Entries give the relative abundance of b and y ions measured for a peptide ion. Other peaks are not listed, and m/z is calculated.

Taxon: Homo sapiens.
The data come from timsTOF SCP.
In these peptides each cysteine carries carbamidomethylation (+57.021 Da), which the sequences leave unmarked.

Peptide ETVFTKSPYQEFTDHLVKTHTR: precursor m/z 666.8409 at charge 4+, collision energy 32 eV
(231.0975,509) b2
(276.1666,579) y2
(330.1660,699) b3
(371.2219,420) y6^2
(413.2256,500) y3
(427.7640,869) y7^2
(496.2934,569) y8^2
(514.2732,330) y4
(553.8069,599) y9^2
(578.2820,260) b5
(591.2955,110) b10^2
(604.3307,250) y10^2
(642.3682,539) y5
(677.8649,999) y11^2
(706.3770,849) b6
(741.4366,709) y6
(742.3862,470) y12^2
(793.4091,400) b7
(806.4155,569) y13^2
(854.5207,380) y7
(887.9472,519) y14^2
(936.4736,529) y15^2
(979.9896,659) y16^2
(991.5796,100) y8
(1483.7653,310) y12

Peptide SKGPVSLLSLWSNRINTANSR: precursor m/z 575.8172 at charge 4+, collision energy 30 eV
(370.2085,362) b4
(376.1939,440) y3
(388.2065,322) y7^2
(447.2310,409) y4
(469.2769,142) b5
(523.2785,480) y9^2
(556.3090,260) b6
(566.7945,999) y10^2
(659.8342,881) y11^2
(662.3217,346) y6
(669.3930,488) b7
(685.3774,417) b13^2
(716.3762,488) y12^2
(759.8922,378) y13^2
(775.4057,370) y7
(782.4771,71) b8
(816.4343,236) y14^2
(869.5091,275) b9
(982.5931,181) b10

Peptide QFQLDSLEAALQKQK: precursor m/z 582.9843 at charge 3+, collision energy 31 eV
(275.1714,443) y2
(276.1343,999) b2
(358.2267,549) y6^2
(393.7452,450) y7^2
(403.2664,232) y3
(404.1928,274) b3
(458.2665,668) y8^2
(531.3250,359) y4
(615.8381,63) y11^2
(632.3038,134) b5
(644.4090,331) y5
(672.3801,387) y12^2
(715.4461,520) y6
(736.4094,246) y13^2
(736.8908,535) b13^2
(786.4832,338) y7
(832.4199,492) b7
(915.5258,169) y8
(1028.6099,324) y9

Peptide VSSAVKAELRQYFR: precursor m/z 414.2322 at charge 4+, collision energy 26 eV
(441.7509,619) y6^2
(485.2507,478) y3
(541.7907,836) y8^2
(605.8382,923) y9^2
(643.3774,695) b7
(655.3724,695) y10^2
(734.4070,999) y12^2
(769.4104,228) y5
(882.4944,619) y6